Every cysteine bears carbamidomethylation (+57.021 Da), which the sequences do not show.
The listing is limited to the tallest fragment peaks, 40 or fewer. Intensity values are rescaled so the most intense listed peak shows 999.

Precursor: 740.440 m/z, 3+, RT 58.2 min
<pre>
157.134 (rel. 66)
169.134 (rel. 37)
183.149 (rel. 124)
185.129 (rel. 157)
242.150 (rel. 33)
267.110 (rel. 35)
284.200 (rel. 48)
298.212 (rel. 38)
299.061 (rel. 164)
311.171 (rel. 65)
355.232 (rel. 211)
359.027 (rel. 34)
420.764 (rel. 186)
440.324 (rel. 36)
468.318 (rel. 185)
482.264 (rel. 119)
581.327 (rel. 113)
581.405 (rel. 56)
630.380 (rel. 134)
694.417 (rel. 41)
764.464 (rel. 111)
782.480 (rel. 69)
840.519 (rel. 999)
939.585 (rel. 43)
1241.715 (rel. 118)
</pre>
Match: ALIGIISNPVNSTVPIAAEVLK
How sure: good
Modified residues: none; Theoretical neutral mass: 2218.2937 Da; Matched intensity: 86%; Bond coverage: 10 of 21; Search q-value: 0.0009; Order not shown by the fragments: A1-L2, S7-N8, P9-V10, N11-T13, P15-I16, A17-K22
Peak annotations: {"y6+": 630.380, "y8+": 840.519, "y8++": 420.764, "y9+": 939.585, "y12+": 1241.715, "b2+": 185.129, "b3+": 298.212, "b4+": 355.232, "b5+": 468.318, "b6+": 581.405, "b8+": 782.480, "b8-H2O+": 764.464, "a2+": 157.134, "a5+": 440.324, "int(LIG)": 284.200, "int(NPV)": 311.171, "int(PIAAE)": 482.264, "int(PIAAEV)": 581.327}

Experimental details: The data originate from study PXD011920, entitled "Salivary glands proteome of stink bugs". Conditions of this sample: material: salivary glands (mature females); extract: soluble protein, trypsin digest. The peptides come from proteins digested with trypsin. Data were collected on Q Exactive Plus.